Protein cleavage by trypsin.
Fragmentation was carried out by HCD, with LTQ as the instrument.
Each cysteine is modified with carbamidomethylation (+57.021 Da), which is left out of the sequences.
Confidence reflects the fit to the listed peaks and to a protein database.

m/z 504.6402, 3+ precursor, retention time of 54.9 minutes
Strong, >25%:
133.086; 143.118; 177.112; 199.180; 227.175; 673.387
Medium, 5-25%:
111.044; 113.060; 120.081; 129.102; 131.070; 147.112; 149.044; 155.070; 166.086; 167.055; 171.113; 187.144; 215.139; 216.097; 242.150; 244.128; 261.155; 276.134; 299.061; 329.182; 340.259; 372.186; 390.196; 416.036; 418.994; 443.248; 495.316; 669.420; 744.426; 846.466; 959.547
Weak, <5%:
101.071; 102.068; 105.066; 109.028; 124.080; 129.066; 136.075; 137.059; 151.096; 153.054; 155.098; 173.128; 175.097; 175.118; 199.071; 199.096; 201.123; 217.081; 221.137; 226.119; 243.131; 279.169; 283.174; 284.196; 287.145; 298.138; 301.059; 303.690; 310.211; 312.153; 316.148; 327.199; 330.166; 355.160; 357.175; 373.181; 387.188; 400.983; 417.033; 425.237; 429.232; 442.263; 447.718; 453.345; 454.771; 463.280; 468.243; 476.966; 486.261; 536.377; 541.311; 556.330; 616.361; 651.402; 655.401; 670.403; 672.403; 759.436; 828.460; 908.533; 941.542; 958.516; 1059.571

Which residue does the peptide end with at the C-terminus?
Lysine (K)

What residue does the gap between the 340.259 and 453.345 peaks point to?
The gap amounts to 113.086; the matching residue is leucine or isoleucine (L/I) at residue mass 113.084.

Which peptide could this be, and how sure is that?
LILLTDVAGILENK, 99%

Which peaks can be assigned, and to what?
* 129.102 = y1-H2O
* 147.112 = y1
* 199.180 = a2
* 227.175 = b2
* 242.150 = int AGI
* 244.128 = y2-NH3
* 261.155 = y2
* 284.196 = int GIL
* 298.138 = int TDV-H2O
* 312.153 = int LTD-H2O
* 316.148 = int TDV
* 330.166 = int LTD
* 340.259 = b3
* 357.175 = int LEN
* 372.186 = y3-H2O
* 387.188 = int TDVA
* 390.196 = y3
* 429.232 = int LTDV
* 443.248 = int LLTD
* 453.345 = b4
* 486.261 = y4-NH3
* 536.377 = b5-H2O
* 616.361 = y5
* 651.402 = b6-H2O
* 669.420 = b6
* 673.387 = y6
* 744.426 = y7
* 958.516 = y9
* 1059.571 = y10